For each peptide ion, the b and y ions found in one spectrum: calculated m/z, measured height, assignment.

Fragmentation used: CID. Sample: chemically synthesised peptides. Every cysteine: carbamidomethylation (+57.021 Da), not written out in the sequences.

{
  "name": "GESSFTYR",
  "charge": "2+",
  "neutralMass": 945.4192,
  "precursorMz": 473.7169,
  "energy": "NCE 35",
  "m_z": [175.119, 187.071, 274.103, 293.653, 338.182, 361.135, 380.685, 439.230, 445.206, 508.204, 586.298, 609.251, 673.330, 760.362, 772.315],
  "intensity": [0.04, 0.39, 0.13, 0.04, 0.13, 0.07, 0.16, 0.32, 0.03, 0.12, 0.32, 0.05, 0.28, 1.00, 0.03],
  "label": ["y1", "b2", "b3", "y4^2+", "y2", "b4", "y6^2+", "y3", "y7^2+", "b5", "y4", "b6", "y5", "y6", "b7"]
}

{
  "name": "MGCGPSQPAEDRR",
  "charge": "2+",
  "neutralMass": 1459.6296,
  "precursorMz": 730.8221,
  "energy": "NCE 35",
  "m_z": [331.220, 349.100, 372.193, 406.121, 436.223, 446.247, 503.174, 528.265, 556.776, 575.290, 590.206, 636.791, 643.766, 646.327, 665.302, 718.265, 743.379, 815.317, 871.438, 886.355, 958.470, 1015.397, 1055.523, 1112.544, 1130.424, 1286.525],
  "intensity": [1.00, 0.08, 0.03, 0.04, 0.01, 0.10, 0.03, 0.15, 0.24, 0.03, 0.05, 0.21, 0.06, 0.02, 0.26, 0.31, 0.08, 0.05, 0.03, 0.06, 0.01, 0.14, 0.02, 0.06, 0.76, 0.15],
  "label": ["y2", "b3", "y6^2+", "b4", "y7^2+", "y3", "b5", "y9^2+", "y10^2+", "y4", "b6", "y11^2+", "b12^2+", "y5", "y12^2+", "b7", "y6", "b8", "y7", "b9", "y8", "b10", "y9", "y10", "b11", "b12"]
}

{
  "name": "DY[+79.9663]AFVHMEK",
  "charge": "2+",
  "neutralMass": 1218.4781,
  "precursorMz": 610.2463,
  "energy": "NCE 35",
  "m_z": [272.631, 276.155, 359.064, 395.699, 407.196, 430.101, 431.218, 472.672, 537.194, 544.255, 552.733, 577.169, 643.323, 676.238, 790.392, 813.297, 861.429, 944.337, 1073.380],
  "intensity": [0.01, 0.10, 0.53, 0.02, 0.36, 0.67, 0.16, 0.03, 0.04, 1.00, 0.74, 0.47, 0.64, 0.23, 0.55, 0.37, 0.57, 0.25, 0.53],
  "label": ["y4^2+", "y2", "b2", "y6^2+", "y3", "b3", "y7^2+", "b7^2+", "b8^2+", "y4", "y8^2+", "b4", "y5", "b5", "y6", "b6", "y7", "b7", "b8"]
}